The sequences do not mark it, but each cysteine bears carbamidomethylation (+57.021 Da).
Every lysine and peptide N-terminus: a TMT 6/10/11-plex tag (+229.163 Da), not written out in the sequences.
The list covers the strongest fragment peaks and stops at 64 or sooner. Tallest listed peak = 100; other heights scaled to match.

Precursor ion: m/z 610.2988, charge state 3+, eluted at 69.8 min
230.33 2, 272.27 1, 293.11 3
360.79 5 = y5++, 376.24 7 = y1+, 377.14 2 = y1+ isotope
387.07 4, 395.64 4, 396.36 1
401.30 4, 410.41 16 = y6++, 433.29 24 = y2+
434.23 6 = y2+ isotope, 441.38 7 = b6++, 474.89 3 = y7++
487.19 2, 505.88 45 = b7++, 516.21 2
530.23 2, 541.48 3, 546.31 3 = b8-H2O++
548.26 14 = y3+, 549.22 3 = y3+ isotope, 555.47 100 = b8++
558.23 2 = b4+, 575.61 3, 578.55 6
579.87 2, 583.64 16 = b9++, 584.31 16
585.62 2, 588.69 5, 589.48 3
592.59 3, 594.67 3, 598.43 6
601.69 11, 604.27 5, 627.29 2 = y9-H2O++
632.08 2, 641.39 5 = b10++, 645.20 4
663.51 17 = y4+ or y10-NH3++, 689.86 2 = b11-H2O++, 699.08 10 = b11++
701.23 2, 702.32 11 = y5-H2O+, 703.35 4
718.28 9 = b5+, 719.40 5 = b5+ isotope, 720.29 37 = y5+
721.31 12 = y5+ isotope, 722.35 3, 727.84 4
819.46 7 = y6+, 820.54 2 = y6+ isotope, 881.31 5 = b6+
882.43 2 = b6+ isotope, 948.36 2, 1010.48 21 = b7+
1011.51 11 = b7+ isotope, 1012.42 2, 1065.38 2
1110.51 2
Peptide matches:
1. AADACYEVGDDGK (confident, 99%)
PTMs: only the fixed ones | Chemical formula: C71[13C]8H123N17[15N]2O28S | Calculated mass: 1827.8715 Da | Bond coverage: 9 of 12 | Protein: Myb family protein (PAPYR_8036, A0ABQ8UIJ7) | Protein's organism: Paratrimastix pyriformis

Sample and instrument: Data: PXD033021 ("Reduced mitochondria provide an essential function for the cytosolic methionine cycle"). The sample comes from Paratrimastix pyriformis. Recorded for this sample: material: cells; tmt channels: differential centrifugation subcellular fractions (LOPIT). Digestion of the proteins employed trypsin. Acquisition details: instrument Orbitrap Fusion, fragmentation CID. MS2 resolution: low (0.5 m/z tolerance).